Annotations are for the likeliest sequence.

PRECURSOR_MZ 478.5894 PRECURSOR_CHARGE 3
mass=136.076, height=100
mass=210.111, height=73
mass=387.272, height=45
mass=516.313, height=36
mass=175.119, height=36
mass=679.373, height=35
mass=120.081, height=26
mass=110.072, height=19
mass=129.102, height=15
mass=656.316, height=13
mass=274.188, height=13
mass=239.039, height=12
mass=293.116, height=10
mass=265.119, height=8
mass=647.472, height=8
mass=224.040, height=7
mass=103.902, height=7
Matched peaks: immonium H = 110.072; immonium F = 120.081; immonium Y = 136.076; y1 = 175.119; y2 = 274.188; y3 = 387.272; y4 = 516.313; b6 = 656.316; y5 = 679.373
Putative peptide: FNHSLGVYEIVR
Confidence: 0.99
Mods: none
Chemical formula: C66H100N18O18
Mass error: +0.1 ppm
Cleavages seen: 6 of 11
Species: Bacillus subtilis
Order not fixed by the main ion series: F1-G6

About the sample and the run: Sample species: Bacillus subtilis subsp. subtilis str. 168. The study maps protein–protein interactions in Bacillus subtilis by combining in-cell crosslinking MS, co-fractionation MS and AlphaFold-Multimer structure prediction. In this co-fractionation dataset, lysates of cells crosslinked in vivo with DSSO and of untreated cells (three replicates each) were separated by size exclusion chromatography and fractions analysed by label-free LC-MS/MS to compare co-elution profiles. Conditions of this sample: strain: 168. The proteins had been digested by trypsin. Instrument for these spectra: Q Exactive.